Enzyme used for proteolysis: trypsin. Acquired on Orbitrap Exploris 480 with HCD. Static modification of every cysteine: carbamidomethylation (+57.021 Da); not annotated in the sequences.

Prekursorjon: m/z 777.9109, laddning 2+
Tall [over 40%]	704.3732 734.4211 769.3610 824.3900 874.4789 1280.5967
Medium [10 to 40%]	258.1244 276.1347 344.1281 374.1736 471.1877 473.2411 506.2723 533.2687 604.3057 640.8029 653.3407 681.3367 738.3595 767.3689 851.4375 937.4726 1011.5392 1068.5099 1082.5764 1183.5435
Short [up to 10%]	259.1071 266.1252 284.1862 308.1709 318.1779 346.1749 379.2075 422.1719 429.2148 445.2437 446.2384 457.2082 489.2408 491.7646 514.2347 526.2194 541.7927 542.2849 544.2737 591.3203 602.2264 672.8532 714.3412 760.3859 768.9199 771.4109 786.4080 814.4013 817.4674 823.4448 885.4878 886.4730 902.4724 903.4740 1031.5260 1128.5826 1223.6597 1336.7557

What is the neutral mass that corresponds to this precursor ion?
1553.807 Da, calculated as (m/z − 1.00728) × 2.

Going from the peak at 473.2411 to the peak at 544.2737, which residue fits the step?
Gap: 71.0326 | Match: alanine (A) | Residue mass: 71.0371

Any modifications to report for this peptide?
Yes, this peptide has cyclisation to pyroglutamate on the N-terminus.

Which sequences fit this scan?
[-17.0265]-QVYVAHGIPTPAYR
Probability correct: 0.90

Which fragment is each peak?
506.2723 y4, 704.3732 y6, 817.4674 y7, 874.4789 y8, 1011.5392 y9, 1082.5764 y10, 541.7927 y10²⁺, 591.3203 y11²⁺, 672.8532 y12²⁺, 374.1736 b3, 473.2411 b4, 544.2737 b5, 681.3367 b6, 738.3595 b7, 851.4375 b8, 489.2408 y4-NH3, 1031.5260 b10-H2O, 1128.5826 b11-H2O, 346.1749 a3, 445.2437 a4, 653.3407 a6, 823.4448 a8, 266.1252 AHG internal, 308.1709 VAH internal, 379.2075 AHGI internal
Probable second peptide in the scan: QFPDMIGYASQGGGK, 2+, precursor 778.37. Ions: 276.1347 b2, 318.1779 y4, 446.2384 y5, 533.2687 y6, 604.3057 y7, 767.3689 y8, 824.3900 y9, 937.4726 y10, 1068.5099 y11, 1183.5435 y12, 1280.5967 y13